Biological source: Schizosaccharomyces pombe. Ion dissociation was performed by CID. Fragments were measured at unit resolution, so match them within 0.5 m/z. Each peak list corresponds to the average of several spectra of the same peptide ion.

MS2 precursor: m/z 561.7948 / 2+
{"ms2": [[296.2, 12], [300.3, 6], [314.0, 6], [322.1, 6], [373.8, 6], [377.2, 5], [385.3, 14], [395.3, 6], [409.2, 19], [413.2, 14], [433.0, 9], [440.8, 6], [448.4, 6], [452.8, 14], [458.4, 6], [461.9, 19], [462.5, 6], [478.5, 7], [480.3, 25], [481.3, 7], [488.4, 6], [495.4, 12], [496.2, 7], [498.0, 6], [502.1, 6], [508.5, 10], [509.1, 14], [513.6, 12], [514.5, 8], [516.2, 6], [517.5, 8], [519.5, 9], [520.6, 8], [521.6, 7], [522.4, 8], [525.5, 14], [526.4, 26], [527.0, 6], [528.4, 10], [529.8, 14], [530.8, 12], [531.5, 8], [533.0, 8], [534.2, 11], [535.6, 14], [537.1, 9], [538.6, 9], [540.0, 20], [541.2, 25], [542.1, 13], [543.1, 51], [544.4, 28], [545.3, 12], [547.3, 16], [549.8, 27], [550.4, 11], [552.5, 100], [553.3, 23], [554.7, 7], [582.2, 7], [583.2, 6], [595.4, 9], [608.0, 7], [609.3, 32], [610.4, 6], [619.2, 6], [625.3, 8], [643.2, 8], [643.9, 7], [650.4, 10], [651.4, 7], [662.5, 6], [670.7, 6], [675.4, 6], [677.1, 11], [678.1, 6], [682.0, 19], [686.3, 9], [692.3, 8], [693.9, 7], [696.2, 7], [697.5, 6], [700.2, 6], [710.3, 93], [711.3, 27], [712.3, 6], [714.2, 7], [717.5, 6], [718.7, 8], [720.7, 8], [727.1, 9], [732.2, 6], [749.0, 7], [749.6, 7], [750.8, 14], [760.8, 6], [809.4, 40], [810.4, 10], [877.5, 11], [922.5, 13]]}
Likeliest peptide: LSIVTEASM[+15.9949]R (confident, 99%)
Modifications: oxidation on M9 | Formula: C46H83N13O17S | Cleavages seen: 7 of 9 | From protein: Uncharacterized J domain-containing protein C63.03 (SPCC63.03, Q9Y7T0) | Residues: 214-223 | Order not shown by the fragments: L1-S2, M9-R10
Annotated peaks:
- prec-18^2, 552.5
- y(6), 710.3
- y(7), 809.4
- y(5), 609.3
- y(6) isotope, 711.3
- y(4), 480.3
- y(3), 409.2
- y(8)^2, 461.9
- a(4), 385.3
- b(4), 413.2
- y(8), 922.5
- b(3)-18, 296.2
- y(7) isotope, 810.4
- y(6)-18, 692.3
- b(6)-18, 625.3
- y(4) isotope, 481.3
- y(5) isotope, 610.4
- y(2), 322.1
- b(4)-18, 395.3